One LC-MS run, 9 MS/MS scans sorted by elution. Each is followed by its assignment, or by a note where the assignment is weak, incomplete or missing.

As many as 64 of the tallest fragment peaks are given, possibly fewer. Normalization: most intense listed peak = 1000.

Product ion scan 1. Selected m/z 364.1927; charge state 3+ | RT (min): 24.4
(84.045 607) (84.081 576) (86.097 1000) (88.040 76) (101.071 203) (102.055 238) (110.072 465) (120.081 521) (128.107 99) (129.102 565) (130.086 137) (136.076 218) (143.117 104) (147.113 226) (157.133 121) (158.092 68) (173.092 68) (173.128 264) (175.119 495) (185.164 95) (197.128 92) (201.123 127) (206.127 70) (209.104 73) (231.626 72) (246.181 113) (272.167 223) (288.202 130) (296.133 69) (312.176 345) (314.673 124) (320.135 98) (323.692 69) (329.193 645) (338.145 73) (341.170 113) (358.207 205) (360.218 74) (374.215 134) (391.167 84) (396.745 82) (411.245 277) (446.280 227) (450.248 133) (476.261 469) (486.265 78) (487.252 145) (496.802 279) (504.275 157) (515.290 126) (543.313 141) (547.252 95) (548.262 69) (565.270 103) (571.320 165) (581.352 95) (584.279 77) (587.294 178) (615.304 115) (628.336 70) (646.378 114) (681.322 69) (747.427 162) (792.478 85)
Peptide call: KASAEQFGPR (prob. 99%)
Intensity explained: 35%
Species: Amycolatopsis mediterranei
Peptide ends: one end was not made by the enzyme
Peak identities: 84.045 is immonium E-18 | 84.081 is immonium K-17 | 101.071 is immonium Q | 102.055 is immonium E | 120.081 is immonium F | 158.092 is y1-17 | 175.119 is y1 | 329.193 is y3 | 358.207 is b4 | 476.261 is y4 | 487.252 is b5 | 587.294 is y5-17 | 615.304 is b6

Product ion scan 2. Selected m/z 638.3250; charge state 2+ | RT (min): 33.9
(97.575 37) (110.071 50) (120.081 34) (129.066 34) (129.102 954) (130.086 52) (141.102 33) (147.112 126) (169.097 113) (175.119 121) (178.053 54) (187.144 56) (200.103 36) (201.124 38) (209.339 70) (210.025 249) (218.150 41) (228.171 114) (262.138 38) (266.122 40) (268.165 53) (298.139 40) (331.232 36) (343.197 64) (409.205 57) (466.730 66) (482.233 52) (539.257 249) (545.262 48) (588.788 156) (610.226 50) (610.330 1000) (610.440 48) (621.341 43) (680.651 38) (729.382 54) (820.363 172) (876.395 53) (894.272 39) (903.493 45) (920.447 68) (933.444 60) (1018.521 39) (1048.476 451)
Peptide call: VKDLSDDD(+57.02)LAK (prob. 25%); or VKDLSD(+57.02)DDLAK (prob. 25%); or VKDLSDD(+57.02)DLAK (prob. 25%)
Same sequence; the site is what is uncertain.
Peak identities under the best match: 129.102 is y1-18 | 130.086 is y1-17 | 147.112 is y1 | 201.124 is y2-17 | 218.150 is y2 | 228.171 is b2 | 331.232 is y3 | 343.197 is b3 | 588.788 is y10^2 | 820.363 is y7 | 933.444 is y8 | 1048.476 is y9

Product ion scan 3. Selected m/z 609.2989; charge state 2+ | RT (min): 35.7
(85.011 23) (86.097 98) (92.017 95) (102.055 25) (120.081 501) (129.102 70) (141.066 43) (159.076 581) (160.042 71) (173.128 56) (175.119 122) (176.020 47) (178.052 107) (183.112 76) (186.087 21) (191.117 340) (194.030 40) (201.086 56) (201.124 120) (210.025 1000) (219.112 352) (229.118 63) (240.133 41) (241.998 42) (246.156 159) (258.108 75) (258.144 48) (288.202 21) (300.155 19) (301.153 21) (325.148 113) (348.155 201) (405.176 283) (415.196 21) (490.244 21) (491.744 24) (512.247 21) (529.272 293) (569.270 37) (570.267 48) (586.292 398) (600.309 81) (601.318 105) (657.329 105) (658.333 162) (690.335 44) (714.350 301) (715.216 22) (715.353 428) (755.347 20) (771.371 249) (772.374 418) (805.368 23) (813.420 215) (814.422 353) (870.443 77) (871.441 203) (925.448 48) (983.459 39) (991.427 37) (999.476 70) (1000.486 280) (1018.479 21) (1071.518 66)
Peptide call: FAE(+57.02)VNAPGEAR (prob. 65%); or FAEVNAPGE(+57.02)AR (prob. 5%)
Same sequence; the site is what is uncertain.
Peak identities under the best match: 102.055 is immonium E | 120.081 is immonium F | 175.119 is y1 | 191.117 is a2 | 219.112 is b2 | 246.156 is y2 | 258.108 is internal GEA | 405.176 is b3 | 415.196 is y4-17 | 512.247 is y5-17 | 529.272 is y5 | 600.309 is y6 | 714.350 is y7 | 813.420 is y8 | 999.476 is y9

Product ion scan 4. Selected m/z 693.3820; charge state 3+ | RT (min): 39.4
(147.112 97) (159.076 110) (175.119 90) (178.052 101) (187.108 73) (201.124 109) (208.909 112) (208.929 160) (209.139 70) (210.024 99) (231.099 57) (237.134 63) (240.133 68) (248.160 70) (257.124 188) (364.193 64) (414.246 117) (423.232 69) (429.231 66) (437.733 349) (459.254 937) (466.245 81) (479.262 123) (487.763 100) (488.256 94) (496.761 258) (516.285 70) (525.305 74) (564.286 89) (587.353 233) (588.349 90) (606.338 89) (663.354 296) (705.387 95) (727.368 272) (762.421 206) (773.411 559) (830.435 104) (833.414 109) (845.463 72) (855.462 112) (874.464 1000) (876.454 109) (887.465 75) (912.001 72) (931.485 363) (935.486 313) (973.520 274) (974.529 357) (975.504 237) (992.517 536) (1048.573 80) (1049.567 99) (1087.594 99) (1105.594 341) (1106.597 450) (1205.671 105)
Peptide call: AGQLH(+57.02)VVTELVTGEKPNTK (prob. 70%)
Peak identities: 147.112 is y1 | 159.076 is internal TG | 201.124 is internal VT | 248.160 is y2 | 257.124 is b3 | 423.232 is b8-18^2 | 429.231 is internal VVTE | 437.733 is y8^2 | 459.254 is y4 | 496.761 is b9^2 | 564.286 is b5 | 587.353 is y5 | 663.354 is b6 | 762.421 is b7 | 773.411 is y7 | 845.463 is b8-18 | 874.464 is y8 | 973.520 is y9 | 992.517 is b9 | 1087.594 is b10-18 | 1105.594 is b10 | 1106.597 is b10 13C

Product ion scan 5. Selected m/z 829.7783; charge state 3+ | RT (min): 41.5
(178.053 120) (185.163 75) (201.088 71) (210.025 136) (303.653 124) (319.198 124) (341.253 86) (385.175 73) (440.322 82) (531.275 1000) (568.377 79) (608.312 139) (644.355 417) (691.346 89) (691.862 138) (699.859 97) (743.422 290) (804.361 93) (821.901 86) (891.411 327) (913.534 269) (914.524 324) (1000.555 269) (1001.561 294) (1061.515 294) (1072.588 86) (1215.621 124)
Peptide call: KIVVQTSEAEETTASGLVIPDTAK (prob. 90%)
Intensity explained: 57%
Species: Amycolatopsis mediterranei
Peptide ends: one end was not made by the enzyme
Peak identities: 319.198 is y3 | 341.253 is b3 | 440.322 is b4 | 531.275 is y5 | 568.377 is b5 | 644.355 is y6 | 699.859 is b13-18^2 | 743.422 is y7 | 913.534 is y9 | 1000.555 is y10 | 1001.561 is y10 13C

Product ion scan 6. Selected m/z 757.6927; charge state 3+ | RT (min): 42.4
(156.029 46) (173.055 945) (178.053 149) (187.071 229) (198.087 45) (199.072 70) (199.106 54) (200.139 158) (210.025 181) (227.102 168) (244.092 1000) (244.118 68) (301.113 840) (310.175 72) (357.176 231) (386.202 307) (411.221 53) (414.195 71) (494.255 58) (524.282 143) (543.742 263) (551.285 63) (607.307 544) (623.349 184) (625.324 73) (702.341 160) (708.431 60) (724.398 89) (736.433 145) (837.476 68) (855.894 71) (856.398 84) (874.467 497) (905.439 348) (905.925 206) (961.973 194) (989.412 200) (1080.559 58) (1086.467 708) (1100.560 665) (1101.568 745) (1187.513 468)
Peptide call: DGALVNLM(+57.02)NVTPDGDYQTYK (prob. 20%); or (+57.02)-DGALVNLMNVTPDGDYQTYK (prob. 5%)
Same sequence; the site is what is uncertain.
Peak identities under the best match: 173.055 is b2 | 244.092 is b3 | 310.175 is y2 | 357.176 is b4 | 411.221 is y3 | 543.742 is y9^2 | 702.341 is y5 | 989.412 is y8 | 1086.467 is y9 | 1187.513 is y10

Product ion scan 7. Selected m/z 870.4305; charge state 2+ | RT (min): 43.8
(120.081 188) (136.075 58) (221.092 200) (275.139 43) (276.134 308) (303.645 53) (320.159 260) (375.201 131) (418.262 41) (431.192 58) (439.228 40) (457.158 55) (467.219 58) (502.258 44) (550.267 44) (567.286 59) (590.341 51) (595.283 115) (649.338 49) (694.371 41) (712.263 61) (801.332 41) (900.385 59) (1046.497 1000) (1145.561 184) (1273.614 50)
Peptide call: YGVFQVPDDETATAVK (prob. 90%)
Intensity explained: 83%
Species: Amycolatopsis mediterranei
Peptide ends: one end was not made by the enzyme
Peak identities: 120.081 is immonium F | 136.075 is immonium Y | 221.092 is b2 | 276.134 is internal FQ | 320.159 is b3 | 375.201 is internal VFQ | 418.262 is y4 | 439.228 is a4 | 467.219 is b4 | 567.286 is a5 | 590.341 is y6 | 595.283 is b5 | 1046.497 is y10 | 1145.561 is y11 | 1273.614 is y12

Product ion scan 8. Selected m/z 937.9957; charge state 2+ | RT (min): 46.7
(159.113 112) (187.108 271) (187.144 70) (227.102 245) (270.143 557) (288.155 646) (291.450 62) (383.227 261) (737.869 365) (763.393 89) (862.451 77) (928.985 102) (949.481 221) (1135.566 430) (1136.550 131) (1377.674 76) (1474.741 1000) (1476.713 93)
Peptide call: SVTLPELGESVTEGTVTR (prob. 90%)
Intensity explained: 93%
Species: Amycolatopsis mediterranei
Peptide ends: one end was not made by the enzyme
Peak identities: 159.113 is a2 | 187.108 is b2 | 227.102 is internal PE | 270.143 is b3-18 | 288.155 is b3 | 383.227 is b4-18 | 737.869 is y14^2 | 763.393 is y7 | 862.451 is y8 | 928.985 is precursor-18^2 | 949.481 is y9 | 1135.566 is y11 | 1377.674 is y13 | 1474.741 is y14

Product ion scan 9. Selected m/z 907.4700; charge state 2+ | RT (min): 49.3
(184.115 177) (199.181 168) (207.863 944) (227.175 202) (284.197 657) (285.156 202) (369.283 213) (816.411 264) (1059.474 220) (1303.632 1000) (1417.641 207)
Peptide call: LLGINPFDQPD(+57.02)VETAK (prob. 20%); or LLGINPFDQPDVE(+57.02)TAK (prob. 20%)
Same sequence; the site is what is uncertain.
Peak identities under the best match: 199.181 is a2 | 227.175 is b2 | 284.197 is b3 | 285.156 is internal GIN | 816.411 is y7 | 1059.474 is y9 | 1303.632 is y11 | 1417.641 is y12

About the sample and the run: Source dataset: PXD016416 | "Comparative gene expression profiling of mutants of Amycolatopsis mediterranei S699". Sample from Amycolatopsis mediterranei S699. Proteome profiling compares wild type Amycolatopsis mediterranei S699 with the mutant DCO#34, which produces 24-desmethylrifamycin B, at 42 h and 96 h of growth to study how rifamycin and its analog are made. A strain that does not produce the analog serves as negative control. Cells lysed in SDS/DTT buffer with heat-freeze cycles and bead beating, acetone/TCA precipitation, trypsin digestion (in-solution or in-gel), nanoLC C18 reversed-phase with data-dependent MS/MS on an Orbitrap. Recorded for this sample: material: cells. Enzyme: trypsin. Instrument for these spectra: Q Exactive.